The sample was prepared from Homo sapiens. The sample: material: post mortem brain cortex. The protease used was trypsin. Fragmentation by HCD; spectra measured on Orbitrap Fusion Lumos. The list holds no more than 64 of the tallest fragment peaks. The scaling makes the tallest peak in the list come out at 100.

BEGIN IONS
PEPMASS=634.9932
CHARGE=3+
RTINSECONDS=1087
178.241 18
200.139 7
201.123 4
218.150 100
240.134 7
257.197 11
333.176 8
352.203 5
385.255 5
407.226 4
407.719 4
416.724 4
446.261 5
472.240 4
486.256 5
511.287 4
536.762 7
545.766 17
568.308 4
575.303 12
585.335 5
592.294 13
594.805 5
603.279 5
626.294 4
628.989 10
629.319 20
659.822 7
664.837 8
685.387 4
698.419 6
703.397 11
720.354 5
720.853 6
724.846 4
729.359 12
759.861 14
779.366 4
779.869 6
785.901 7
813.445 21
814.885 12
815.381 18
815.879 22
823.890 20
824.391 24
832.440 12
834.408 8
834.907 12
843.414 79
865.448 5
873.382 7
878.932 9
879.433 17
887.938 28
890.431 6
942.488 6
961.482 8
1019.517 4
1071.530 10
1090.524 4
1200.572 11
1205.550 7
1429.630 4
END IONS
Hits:
#1 [+43.0058]-EGIVTATEQEVKEDIAK - 0.30
Neutral mass: 1901.958 Da
Ion assignments:
mz,ion
200.14,y2-H2O
201.12,y2-NH3
218.15,y2
352.20,y6 2+
446.26,y4
472.24,int. VKED
486.26,int. EVKE
575.30,y5
594.81,y10 2+
628.99,p-H2O 3+
629.32,p-NH3 3+
664.84,b12 2+
685.39,y6-H2O
703.40,y6
720.35,b13-H2O 2+
720.85,b13-H2O 2+ M+1
729.36,b13 2+
834.41,b15-H2O 2+
834.91,b15-NH3 2+
843.41,b15 2+
878.93,b16 2+
879.43,b16 2+ M+1
1200.57,b11